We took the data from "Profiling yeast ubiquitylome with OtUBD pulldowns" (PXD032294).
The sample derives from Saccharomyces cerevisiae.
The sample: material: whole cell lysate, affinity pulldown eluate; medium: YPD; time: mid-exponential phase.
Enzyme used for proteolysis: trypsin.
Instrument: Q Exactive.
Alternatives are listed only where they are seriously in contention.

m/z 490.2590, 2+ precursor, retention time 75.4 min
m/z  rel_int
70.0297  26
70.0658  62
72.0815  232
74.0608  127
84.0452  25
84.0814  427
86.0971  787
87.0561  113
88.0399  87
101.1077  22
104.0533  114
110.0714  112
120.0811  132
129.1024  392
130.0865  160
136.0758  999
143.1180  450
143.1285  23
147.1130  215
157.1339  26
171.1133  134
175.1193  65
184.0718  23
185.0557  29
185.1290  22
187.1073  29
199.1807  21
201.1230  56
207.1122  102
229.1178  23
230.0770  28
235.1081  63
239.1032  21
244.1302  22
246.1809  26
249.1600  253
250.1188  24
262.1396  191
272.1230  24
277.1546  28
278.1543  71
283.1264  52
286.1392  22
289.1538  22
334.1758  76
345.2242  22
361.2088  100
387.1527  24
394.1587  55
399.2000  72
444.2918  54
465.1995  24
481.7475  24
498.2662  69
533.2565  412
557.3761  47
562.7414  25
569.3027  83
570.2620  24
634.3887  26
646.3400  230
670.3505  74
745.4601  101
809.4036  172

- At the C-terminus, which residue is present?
  The residue is lysine (K).

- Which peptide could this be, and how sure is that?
  GLYIGDVDK, very strong, 99%

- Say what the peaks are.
  72.08 -> V immonium, 84.08 -> K-NH3 immonium, 86.10 -> L/I immonium, 88.04 -> D immonium, 101.11 -> K immonium, 129.10 -> y1-H2O+, 130.09 -> y1-NH3+, 136.08 -> Y immonium, 143.12 -> a2+, 147.11 -> y1+, 171.11 -> b2+, 244.13 -> y2-H2O+, 249.16 -> LY-CO internal, 262.14 -> y2+, 272.12 -> GDV internal, 277.15 -> LY internal, 286.14 -> IGD internal, 334.18 -> b3+, 361.21 -> y3+, 387.15 -> GDVD internal, 481.75 -> precursor-NH3++, 533.26 -> y5+, 646.34 -> y6+, 809.40 -> y7+

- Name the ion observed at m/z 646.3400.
  What appears at m/z 646.3400 is y6+, namely the last 6 residues (IGDVDK), charge 1+.

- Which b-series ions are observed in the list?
  b2 and b3.

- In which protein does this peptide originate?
  Cytochrome b5 (CYB5, P40312), residues 71 to 79.

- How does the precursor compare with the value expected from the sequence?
  theoretical_mz=490.2584; error=+1.3 ppm.